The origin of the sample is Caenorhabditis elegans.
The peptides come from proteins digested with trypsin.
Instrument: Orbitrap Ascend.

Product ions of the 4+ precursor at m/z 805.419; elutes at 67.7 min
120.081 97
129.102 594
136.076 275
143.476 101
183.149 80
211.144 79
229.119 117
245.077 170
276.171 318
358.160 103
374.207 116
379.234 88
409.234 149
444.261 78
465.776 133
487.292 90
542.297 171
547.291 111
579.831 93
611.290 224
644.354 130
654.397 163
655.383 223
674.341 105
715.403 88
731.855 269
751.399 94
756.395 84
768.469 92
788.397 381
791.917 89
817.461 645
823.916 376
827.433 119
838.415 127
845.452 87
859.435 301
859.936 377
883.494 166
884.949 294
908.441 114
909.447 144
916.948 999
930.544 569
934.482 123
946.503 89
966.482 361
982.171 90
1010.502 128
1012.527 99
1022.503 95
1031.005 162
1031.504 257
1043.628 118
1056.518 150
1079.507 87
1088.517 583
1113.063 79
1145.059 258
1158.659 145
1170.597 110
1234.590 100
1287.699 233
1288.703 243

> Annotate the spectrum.
mz,ion
611.290,y5+
838.415,y7+
909.447,y8+
1010.502,y9+
1234.590,y11+
674.341,y12++
731.855,y13++
788.397,y14++
823.916,y15++
859.435,y16++
916.948,y17++
966.482,y18++
1031.005,y19++
1088.517,y20++
1145.059,y21++
276.171,b2+
444.261,b4+
654.397,b6+
817.461,b7+
409.234,b7++
930.544,b8+
465.776,b8++
1043.628,b9+
1158.659,b10+
579.831,b10++
1287.699,b11+
644.354,b11++
751.399,b13++
129.102,y1-H2O+
547.291,y5-CH4SO+
845.452,y8-CH4SO+
946.503,y9-CH4SO+
1170.597,y11-CH4SO+
756.395,y14-CH4SO++
791.917,y15-CH4SO++
827.433,y16-CH4SO++
884.949,y17-CH4SO++
908.441,y17-NH3++
934.482,y18-CH4SO++
1056.518,y20-CH4SO++
1079.507,y20-H2O++
1113.063,y21-CH4SO++
183.149,int. PL-CO
211.144,int. PL
229.119,int. LD
245.077,int. DE
358.160,int. LDE
374.207,int. PLY
379.234,int. PAPL
487.292,int. PLYI
542.297,int. PAPLY
655.383,int. PAPLYI
715.403,int. PLYILD
120.081,Imm-F
136.076,Imm-Y
859.936,y16++ M+1
1031.504,y19++ M+1
1288.703,b11+ M+1

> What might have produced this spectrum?
FKPAPLYILDEVDAALDLSHTANIGM[+15.9949]M[+15.9949]IK (0.99)

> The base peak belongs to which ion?
The peak at m/z 916.948 is assigned to y17++, which represents the last 17 residues (DAALDLSHTANIGMMIK), charge 2+.

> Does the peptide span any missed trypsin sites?
No site was missed.

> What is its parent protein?
Mitotic chromosome and X-chromosome-associated protein mix-1 (mix-1, Q09591), residues 1119 to 1147.